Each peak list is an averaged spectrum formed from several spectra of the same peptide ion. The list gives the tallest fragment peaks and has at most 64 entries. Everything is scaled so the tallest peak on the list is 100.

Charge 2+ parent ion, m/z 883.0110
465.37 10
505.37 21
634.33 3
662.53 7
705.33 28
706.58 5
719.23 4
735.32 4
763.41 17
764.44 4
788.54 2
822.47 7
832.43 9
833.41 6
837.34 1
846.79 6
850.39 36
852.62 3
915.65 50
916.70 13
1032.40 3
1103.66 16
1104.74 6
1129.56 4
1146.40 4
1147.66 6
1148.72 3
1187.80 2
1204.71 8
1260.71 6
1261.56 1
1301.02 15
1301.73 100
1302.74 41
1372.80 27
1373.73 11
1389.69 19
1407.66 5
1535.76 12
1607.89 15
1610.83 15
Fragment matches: {"505.37": "y2 +EK(+229.16)", "705.33": "y4 +SI", "915.65": "y6 +PL", "1103.66": "y8 +TS", "1204.71": "y9 +T", "1301.73": "y10 +P", "1372.80": "y11 +A", "662.53": "b4", "763.41": "b5 +T", "850.39": "b6 +S", "1147.66": "b9 +PLS", "1260.71": "b10 +I", "1389.69": "b11 +E", "832.43": "b6-18", "1129.56": "b9-18", "634.33": "a4", "735.32": "a5", "822.47": "a6", "764.44": "b5 13C", "833.41": "b6-18 13C", "916.70": "y6 13C", "1104.74": "y8 13C", "1148.72": "b9 13C", "1261.56": "b10 13C", "1302.74": "y10 13C", "1373.73": "y11 13C"}
Best hit: (+229.16)-YAPTTSPLSIEK(+229.16)
Certainty: near certain
Alternative assignments: none
Modified residues: a TMT 6/10/11-plex tag on the N-terminus and a TMT 6/10/11-plex tag on K12; Explained intensity: 82%; Stretches of unproven order: P7-L8

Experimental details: Biological source: Zea mays. Method used for fragmentation: CID. Fragment masses are of low resolution, good to about 0.5 m/z.